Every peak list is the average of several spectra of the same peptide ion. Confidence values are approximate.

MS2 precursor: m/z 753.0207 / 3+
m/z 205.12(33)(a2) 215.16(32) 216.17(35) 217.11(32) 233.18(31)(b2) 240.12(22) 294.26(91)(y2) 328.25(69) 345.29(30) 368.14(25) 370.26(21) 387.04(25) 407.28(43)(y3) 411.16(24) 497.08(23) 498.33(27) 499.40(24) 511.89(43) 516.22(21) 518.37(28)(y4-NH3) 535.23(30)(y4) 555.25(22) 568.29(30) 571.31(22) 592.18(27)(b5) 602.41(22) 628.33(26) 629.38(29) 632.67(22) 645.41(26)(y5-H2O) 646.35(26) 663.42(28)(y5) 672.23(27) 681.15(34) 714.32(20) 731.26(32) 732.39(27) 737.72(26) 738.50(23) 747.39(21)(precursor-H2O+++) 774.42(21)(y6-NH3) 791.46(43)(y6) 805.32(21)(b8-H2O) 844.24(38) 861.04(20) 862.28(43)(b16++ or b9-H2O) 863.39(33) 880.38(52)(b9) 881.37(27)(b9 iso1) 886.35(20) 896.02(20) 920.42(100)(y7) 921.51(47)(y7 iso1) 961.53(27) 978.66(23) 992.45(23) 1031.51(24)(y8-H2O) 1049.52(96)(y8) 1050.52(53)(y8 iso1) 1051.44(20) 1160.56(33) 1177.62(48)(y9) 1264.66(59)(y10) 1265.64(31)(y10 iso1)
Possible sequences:
1) MTIMDSGSGLSQEEQQQLFK | 99%
Chemical formula: C94H153N25O35S2 | Monoisotopic mass: 2256.0402 Da | Share of listed intensity explained: 48% | Cleavages seen: 12 of 19 | Organism: Escherichia coli

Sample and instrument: Biological source: Escherichia coli. Method used for fragmentation: HCD. Fragment masses are of low resolution, good to about 0.5 m/z.